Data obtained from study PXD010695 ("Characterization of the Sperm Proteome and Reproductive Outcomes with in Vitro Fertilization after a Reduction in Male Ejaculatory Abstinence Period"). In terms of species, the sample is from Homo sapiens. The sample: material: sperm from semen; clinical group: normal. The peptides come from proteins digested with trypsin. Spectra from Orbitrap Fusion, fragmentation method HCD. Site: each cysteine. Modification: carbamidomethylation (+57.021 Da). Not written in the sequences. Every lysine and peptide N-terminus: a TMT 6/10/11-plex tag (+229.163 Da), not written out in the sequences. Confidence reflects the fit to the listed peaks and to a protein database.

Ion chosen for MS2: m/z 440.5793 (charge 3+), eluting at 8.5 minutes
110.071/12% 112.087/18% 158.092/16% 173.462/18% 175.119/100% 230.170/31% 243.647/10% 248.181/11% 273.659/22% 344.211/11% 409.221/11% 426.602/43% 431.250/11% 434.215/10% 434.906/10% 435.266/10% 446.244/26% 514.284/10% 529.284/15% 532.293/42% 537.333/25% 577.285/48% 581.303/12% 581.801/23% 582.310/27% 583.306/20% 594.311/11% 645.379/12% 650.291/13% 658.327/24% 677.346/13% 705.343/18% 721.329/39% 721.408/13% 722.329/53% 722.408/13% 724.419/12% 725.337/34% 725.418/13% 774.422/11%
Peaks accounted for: y1 = 175.12 | y4++ = 273.66 | b1 = 344.21 | b2 = 431.25 | b3 = 532.29 | b4 = 645.38 | b5 = 774.42 | y1-NH3 = 158.09 | y4-NH3 = 529.28 | y5-NH3 = 658.33 | b3-H2O = 514.28 | precursor-NH3+++ = 434.91 | Imm-R-NH3 = 112.09 | whole tag = 230.17
Suggested sequence: NSTIENTRR (very strong)
Monoisotopic mass: 1318.7156 Da | Backbone bonds with an ion: 6 of 8 | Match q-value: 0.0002 | Observed mass: 1318.716 Da | Order not shown by the fragments: N6-R8